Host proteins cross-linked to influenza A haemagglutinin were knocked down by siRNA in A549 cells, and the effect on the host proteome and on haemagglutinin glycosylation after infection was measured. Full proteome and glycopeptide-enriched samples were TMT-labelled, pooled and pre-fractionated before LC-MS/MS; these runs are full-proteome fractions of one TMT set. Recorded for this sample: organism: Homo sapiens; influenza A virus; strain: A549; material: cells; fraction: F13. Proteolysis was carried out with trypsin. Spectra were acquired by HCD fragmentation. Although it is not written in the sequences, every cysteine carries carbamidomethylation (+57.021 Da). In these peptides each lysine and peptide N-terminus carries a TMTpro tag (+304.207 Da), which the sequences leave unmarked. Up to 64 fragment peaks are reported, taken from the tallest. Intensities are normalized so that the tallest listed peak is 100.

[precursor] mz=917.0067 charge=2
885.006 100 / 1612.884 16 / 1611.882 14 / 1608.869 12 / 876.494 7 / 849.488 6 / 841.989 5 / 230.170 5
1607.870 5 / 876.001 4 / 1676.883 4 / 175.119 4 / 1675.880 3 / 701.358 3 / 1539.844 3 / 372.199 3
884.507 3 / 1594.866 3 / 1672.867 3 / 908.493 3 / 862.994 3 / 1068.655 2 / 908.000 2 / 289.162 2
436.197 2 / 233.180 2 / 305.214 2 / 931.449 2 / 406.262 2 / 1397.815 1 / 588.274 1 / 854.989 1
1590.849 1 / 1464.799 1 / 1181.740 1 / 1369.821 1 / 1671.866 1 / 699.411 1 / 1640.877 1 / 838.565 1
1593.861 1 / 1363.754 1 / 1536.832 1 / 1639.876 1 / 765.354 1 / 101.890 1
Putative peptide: TKTEISEM[+15.9949]NR (probable)
Modified residues: oxidation on M8
Error: +1.6 ppm
Matched intensity: 56%
Bonds covered: 7 of 9
Protein's organism: Homo sapiens
Observed mass: 1831.999 Da
Fragment matches: 175.119 (y1); 289.162 (y2); 436.197 (y3); 765.354 (y6); 406.262 (b1); 838.565 (b2); 1068.655 (b4); 1181.740 (b5); 1397.815 (b7); 699.411 (b7++); 372.199 (y3-CH4SO); 588.274 (y5-CH4SO); 701.358 (y6-CH4SO); 931.449 (y8-CH4SO); 1363.754 (y9-CH4SO); 1640.877 (b9-H2O); 1369.821 (a7); 885.006 (precursor-CH4SO++); 908.000 (precursor-H2O++); 908.493 (precursor-NH3++); 305.214 (cleaved tag)